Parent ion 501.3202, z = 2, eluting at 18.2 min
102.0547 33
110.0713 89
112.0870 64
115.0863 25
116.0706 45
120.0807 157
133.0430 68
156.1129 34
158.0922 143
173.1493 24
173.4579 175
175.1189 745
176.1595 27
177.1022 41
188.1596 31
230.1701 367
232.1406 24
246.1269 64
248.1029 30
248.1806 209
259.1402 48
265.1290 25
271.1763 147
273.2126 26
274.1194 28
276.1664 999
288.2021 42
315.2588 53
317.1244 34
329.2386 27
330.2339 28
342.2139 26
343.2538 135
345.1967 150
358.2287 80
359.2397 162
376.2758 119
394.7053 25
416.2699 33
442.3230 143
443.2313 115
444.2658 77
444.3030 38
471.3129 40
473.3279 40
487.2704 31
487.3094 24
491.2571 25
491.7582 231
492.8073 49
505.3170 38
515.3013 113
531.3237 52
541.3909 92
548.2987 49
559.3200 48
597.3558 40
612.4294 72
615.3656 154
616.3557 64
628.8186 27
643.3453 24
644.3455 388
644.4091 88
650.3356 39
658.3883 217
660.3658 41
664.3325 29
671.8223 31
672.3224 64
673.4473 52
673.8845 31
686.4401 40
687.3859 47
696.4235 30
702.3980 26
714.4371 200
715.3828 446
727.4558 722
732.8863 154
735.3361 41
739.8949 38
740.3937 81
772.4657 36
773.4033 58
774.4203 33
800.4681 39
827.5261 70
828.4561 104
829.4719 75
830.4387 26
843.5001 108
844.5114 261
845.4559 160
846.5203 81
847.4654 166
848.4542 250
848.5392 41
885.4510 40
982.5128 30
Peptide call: [TMT6plex]-QIGSVIR [very likely, 90%]
Chemical formula: C41[13C]4H81N12[15N]O12
Calculated monoisotopic mass: 1000.6232 Da
Bond coverage: 5 of 6
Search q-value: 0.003
Measured neutral mass: 1000.626 Da
Order not shown by the fragments: G3-S4
Ions assigned: 112.0870 = imm(R-NH3), 158.0922 = y1-NH3, 175.1189 = y1, 230.1701 = intact tag, 271.1763 = y2-NH3, 288.2021 = y2, 330.2339 = a1, 358.2287 = b1, 471.3129 = b2, 492.8073 = p-NH3++, 531.3237 = y5, 597.3558 = b4-H2O, 615.3656 = b4, 644.4091 = y6, 686.4401 = a5, 696.4235 = b5-H2O, 714.4371 = b5, 827.5261 = b6
Looks chimeric with: [TMT6plex]-LVVADTR (2+), giving 276.1664 = y2, 442.3230 = b2, 541.3909 = b3, 612.4294 = b4, 660.3658 = y6, 727.4558 = b5

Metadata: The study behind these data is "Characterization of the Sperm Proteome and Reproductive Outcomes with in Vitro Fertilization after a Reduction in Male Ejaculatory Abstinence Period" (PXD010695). The biological material was derived from Homo sapiens. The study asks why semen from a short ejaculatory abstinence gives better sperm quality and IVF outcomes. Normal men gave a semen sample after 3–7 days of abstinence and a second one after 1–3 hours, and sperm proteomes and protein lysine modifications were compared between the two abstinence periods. Experimental condition: material: sperm from semen; clinical group: normal. The proteins underwent trypsin digestion. Fragmentation by HCD; spectra measured on Orbitrap Fusion.